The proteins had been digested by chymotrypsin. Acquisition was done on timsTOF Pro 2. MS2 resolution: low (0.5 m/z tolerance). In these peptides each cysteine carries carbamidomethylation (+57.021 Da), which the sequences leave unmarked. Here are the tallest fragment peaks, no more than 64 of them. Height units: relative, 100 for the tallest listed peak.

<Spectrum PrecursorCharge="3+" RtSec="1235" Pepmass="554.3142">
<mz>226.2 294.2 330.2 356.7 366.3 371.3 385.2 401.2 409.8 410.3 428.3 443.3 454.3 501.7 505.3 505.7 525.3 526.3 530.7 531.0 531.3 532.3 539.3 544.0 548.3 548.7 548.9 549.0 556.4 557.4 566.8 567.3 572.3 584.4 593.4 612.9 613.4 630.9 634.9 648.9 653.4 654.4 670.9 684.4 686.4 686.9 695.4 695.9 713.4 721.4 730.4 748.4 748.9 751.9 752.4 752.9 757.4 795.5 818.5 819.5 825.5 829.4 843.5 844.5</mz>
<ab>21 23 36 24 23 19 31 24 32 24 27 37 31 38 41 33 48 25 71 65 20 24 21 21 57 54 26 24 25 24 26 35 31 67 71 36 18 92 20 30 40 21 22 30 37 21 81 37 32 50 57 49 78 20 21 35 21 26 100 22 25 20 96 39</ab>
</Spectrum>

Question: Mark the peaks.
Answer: y2 +KF = 294.2, y5 +VEA = 593.4, y6 +K = 721.4, y7 +P = 818.5, y11++ = 566.8, y12++ +K = 630.9, y13++ +E = 695.4, y14++ +I = 751.9, y15++ +S = 795.5, b4 = 401.2, b8 = 730.4, b9 +L = 843.5, b12++ +PKV = 584.4, b13++ +E = 648.9, b14++ +A = 684.4, b15++ +K = 748.4, b8-H2O++ = 356.7, b9-H2O = 825.5, parent-H2O+++ = 548.3, y7 isotope = 819.5, b9 isotope = 844.5

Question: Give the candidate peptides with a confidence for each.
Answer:
1. ASIEKGGSLPKVEAKF - very strong

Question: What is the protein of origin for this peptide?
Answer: Nucleophosmin (NPM1, P06748), residues 253 to 268.

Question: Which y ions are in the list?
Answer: y2, y5, y6, y7, y11, y12, y13, y14 and y15.